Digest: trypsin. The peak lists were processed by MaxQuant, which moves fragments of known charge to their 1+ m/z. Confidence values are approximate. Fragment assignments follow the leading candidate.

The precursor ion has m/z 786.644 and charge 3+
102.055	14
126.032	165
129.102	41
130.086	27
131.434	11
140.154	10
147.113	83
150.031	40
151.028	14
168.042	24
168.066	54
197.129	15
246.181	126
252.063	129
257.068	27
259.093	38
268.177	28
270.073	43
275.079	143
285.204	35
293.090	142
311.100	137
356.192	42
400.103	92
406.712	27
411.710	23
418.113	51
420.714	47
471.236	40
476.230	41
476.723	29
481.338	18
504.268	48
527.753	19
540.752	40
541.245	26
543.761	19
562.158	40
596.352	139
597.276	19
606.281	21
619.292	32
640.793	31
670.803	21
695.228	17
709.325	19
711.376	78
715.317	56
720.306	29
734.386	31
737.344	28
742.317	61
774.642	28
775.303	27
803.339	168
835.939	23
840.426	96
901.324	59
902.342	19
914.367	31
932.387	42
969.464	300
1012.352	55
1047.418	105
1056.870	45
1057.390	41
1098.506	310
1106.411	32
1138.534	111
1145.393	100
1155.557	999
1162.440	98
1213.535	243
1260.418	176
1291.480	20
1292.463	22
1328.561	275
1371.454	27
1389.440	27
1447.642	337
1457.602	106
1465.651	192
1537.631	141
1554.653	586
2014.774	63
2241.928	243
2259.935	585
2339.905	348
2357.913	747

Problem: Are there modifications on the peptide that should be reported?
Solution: Yes. To report: phosphorylation on S14.

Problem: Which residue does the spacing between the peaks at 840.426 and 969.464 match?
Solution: gap=129.038; residue=glutamate (E); residue mass=129.043

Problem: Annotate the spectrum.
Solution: 147.11 -> y1+ +K; 246.18 -> y2+ +V; 504.27 -> y4+ +EE; 619.29 -> y5+ +D; 901.32 -> y7+ +DS(+79.97); 1145.39 -> y9+ +DE; 1260.42 -> y10+ +D; 695.23 -> y11++ +E; 285.20 -> b2+ +KR; 596.35 -> b5+ +PVD; 711.38 -> b6+ +D; 356.19 -> b6++; 840.43 -> b7+ +E; 420.71 -> b7++; 969.46 -> b8+ +E; 1098.51 -> b9+ +E; 1213.54 -> b10+ +D; 1328.56 -> b11+ +D; 1457.60 -> b12+ +E; 1056.87 -> b17++; 1106.41 -> b18++ +V; 129.10 -> y1-H2O+; 130.09 -> y1-NH3+; 803.34 -> y7-H3PO4+; 932.39 -> y8-H3PO4+; 1012.35 -> y8-H2O+; 1047.42 -> y9-H3PO4+; 1162.44 -> y10-H3PO4+; 1291.48 -> y11-H3PO4+; 1371.45 -> y11-H2O+; 268.18 -> b2-NH3+; 411.71 -> b7-H2O++; 476.23 -> b8-H2O++; 476.72 -> b8-NH3++; 540.75 -> b9-H2O++; 541.25 -> b9-NH3++; 720.31 -> b12-H2O++; 2014.77 -> b17-H3PO4+; 2357.91 -> parent+; 102.06 -> Imm-E

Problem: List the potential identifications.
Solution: KRPVDDEEEDDEDS(+79.97)DEEVK, probability 0.99

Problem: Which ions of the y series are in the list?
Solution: y1, y2, y4, y5, y7, y9, y10 and y11.